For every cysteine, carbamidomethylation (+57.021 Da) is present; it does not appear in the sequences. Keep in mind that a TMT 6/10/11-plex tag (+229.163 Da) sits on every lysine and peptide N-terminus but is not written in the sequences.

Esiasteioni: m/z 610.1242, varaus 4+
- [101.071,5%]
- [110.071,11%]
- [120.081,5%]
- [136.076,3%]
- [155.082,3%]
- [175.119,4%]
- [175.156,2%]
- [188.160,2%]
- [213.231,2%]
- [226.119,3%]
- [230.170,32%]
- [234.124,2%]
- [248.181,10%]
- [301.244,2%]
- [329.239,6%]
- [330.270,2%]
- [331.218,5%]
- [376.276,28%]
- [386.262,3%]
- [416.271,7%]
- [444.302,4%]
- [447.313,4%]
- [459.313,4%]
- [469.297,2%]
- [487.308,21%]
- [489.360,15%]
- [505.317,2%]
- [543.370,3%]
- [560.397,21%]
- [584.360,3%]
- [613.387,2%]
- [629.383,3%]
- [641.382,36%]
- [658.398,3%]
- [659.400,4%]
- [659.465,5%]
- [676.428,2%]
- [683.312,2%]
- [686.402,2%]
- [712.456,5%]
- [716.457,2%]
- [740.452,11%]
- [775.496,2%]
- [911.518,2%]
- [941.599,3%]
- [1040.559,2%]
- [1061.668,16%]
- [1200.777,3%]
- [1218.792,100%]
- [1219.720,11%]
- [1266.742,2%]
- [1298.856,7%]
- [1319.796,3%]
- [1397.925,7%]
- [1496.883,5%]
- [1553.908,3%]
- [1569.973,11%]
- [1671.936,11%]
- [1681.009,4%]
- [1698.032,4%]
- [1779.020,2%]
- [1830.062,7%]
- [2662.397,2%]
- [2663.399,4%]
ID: VSAPGVQGDVKGPQVALK
Match confidence: firm
Modifications: only the fixed ones
Error: +0.2 ppm
Intensity explained: 53%
Backbone bonds with an ion: 15 of 17
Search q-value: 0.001
Species: Homo sapiens
Measured neutral mass: 2436.468 Da
Stretches of unproven order: G8-D9, P13-Q14
Peak identities: {"imm Q": 101.071, "int PG": 155.082, "int PQ": 226.119, "whole tag": 230.170, "a1": 301.244, "b1": 329.239, "y1": 376.276, "b2": 416.271, "a3": 459.313, "b3-H2O": 469.297, "b3": 487.308, "y2": 489.360, "y3-NH3": 543.370, "y3": 560.397, "b4": 584.360, "a5": 613.387, "int GDVK": 629.383, "b5": 641.382, "y4": 659.465, "a6": 712.456, "b6": 740.452, "y7": 941.599, "b9": 1040.559, "y8": 1298.856, "y9": 1397.925, "b11": 1496.883, "b12": 1553.908, "y11": 1569.973, "y12-NH3": 1681.009, "y12": 1698.032, "b14": 1779.020}

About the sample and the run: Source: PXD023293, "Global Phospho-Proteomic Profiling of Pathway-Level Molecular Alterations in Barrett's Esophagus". The material is from Homo sapiens. Conditions of this sample: material: esophageal biopsy; multiplexed: Barrett's esophagus, paired adjacent normal and non-Barrett's control biopsies. The proteins had been digested by trypsin. Instrument: Q Exactive HF-X. Multiply charged fragments may be listed at their singly charged m/z, since the data were charge-deconvoluted.